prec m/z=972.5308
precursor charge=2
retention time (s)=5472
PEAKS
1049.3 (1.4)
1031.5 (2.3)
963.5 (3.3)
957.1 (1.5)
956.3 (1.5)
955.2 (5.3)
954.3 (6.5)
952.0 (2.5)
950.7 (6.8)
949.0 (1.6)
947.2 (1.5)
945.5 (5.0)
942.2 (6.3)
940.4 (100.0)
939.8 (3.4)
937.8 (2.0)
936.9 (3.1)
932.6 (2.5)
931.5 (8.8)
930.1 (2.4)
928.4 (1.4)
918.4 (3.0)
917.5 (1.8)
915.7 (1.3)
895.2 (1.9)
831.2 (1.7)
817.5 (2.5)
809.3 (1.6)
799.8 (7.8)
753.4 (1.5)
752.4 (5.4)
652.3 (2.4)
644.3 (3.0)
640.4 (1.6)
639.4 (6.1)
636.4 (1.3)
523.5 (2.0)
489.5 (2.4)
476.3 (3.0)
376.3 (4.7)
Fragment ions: 376.3 [y1], 1031.5 [b8-H2O]
Best match: (tmt)-TLNGSEM(ox)ASATLFK(tmt)
Confidence: highly likely
PTMs: a TMT 6/10/11-plex tag on the N-terminus, oxidation on M7 and a TMT 6/10/11-plex tag on K14; Molecular formula: C79[13C]8H144N18[15N]2O27S; Theoretical neutral mass: 1943.0440 Da; Precursor mass error: +1.6 ppm; Bonds covered: 1 of 13; Protein match: Sex comb on midleg-like protein 2 (SCML2, Q9UQR0); Position in protein: 148-161; Stretches of unproven order: T1-F13

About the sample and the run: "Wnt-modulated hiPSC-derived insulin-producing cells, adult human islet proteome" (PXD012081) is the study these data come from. Taxon: Homo sapiens. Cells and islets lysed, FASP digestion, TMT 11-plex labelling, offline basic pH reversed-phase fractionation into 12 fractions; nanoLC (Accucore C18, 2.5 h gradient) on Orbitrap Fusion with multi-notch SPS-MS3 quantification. Sample details: run type: fraction series; material: hiPSC-derived pancreatic endocrine cells and adult pancreatic islets (mixed in TMT pool); extract: basic pH reversed-phase peptide fraction. The digestion used trypsin. MS2 spectra: CID, acquired on Orbitrap Fusion. Fragments were measured at unit resolution, so match them within 0.5 m/z.